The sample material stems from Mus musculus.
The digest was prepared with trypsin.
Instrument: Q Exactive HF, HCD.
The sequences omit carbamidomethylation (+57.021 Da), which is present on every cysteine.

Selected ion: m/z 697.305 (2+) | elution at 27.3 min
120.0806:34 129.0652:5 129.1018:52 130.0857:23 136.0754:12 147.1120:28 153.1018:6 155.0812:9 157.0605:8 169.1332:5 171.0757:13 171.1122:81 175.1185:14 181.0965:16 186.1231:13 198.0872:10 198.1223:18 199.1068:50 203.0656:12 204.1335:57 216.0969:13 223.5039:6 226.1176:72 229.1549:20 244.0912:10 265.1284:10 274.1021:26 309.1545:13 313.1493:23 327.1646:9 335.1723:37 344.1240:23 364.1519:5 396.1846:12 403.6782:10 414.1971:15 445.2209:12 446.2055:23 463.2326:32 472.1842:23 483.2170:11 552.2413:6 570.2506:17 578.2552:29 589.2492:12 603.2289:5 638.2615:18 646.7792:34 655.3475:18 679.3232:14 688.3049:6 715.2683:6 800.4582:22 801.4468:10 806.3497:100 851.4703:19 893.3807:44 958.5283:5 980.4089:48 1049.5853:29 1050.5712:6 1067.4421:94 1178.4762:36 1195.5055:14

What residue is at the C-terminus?
The residue is lysine (K).

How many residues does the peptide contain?
Number of residues: 13.

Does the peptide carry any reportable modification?
Negative.

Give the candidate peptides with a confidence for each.
TPQSSSPMDQMGK
Chance of being right: 0.99
Could also be: nothing close

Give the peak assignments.
- y1, 147.1120
- y2, 204.1335
- y3, 335.1723
- y4, 463.2326
- y5, 578.2552
- y7, 806.3497
- y7^2, 403.6782
- y8, 893.3807
- y9, 980.4089
- y10, 1067.4421
- y11, 1195.5055
- y12^2, 646.7792
- b2, 199.1068
- b3, 327.1646
- b4, 414.1971
- y1-18, 129.1018
- y1-17, 130.0857
- y2-18, 186.1231
- y4-18, 445.2209
- y4-17, 446.2055
- y11-17, 1178.4762
- y11-18^2, 589.2492
- y12-17^2, 638.2615
- b2-18, 181.0965
- b3-18, 309.1545
- b4-18, 396.1846
- b5-18, 483.2170
- b6-18, 570.2506
- a2, 171.1122
- precursor-18^2, 688.3049
- int. QS-18, 198.0872
- int. PQ-28, 198.1223
- int. QS, 216.0969
- int. PQ, 226.1176
- int. DQ, 244.0912
- int. PQS, 313.1493
- int. PMD, 344.1240
- int. PMDQ, 472.1842

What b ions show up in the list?
b2, b3 and b4.